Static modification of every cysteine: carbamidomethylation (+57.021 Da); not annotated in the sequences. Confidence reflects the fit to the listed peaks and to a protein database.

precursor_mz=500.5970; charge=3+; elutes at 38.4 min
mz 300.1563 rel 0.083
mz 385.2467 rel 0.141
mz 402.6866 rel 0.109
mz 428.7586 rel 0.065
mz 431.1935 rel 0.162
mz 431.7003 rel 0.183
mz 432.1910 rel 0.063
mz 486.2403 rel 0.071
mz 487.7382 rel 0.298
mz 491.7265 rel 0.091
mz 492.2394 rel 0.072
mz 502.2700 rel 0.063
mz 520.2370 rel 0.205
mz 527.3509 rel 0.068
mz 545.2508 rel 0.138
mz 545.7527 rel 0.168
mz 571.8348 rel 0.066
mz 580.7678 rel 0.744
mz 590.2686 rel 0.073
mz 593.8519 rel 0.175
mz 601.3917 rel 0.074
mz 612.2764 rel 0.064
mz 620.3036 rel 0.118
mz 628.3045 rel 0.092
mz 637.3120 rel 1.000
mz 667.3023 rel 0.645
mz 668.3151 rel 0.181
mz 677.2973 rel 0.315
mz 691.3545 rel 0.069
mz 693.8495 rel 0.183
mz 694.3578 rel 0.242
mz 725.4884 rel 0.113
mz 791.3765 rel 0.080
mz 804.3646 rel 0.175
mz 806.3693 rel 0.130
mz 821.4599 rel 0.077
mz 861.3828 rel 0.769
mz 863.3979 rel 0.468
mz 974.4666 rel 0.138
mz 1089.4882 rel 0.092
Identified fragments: 520.2370: y4; 667.3023: y5 +F; 804.3646: y6 +H; 402.6866: y6 2+; 861.3828: y7 +G; 431.1935: y7 2+; 974.4666: y8 +I; 487.7382: y8 2+; 1089.4882: y9 +D; 545.2508: y9 2+; 580.7678: y10 2+ +A; 637.3120: y11 2+ +L; 693.8495: y12 2+ +L; 628.3045: y11-H2O 2+; 300.1563: internal-LAD; 545.7527: y9 2+ 13C
Peptide call: LLLADIGHFESER
Conf.: 95%
Chemical formula: C67H106N18O21
Calculated mass: 1498.7780 Da
Matched intensity: 62%
Observed mass: 1498.769 Da
Order taken from the database: E10-R13

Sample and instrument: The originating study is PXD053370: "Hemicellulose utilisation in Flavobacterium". Sample source (organism): Flavobacterium sp. F52. The sample: material: whole cells; medium: minimal A medium with glucose. Enzyme used for proteolysis: trypsin. Run on Orbitrap Fusion.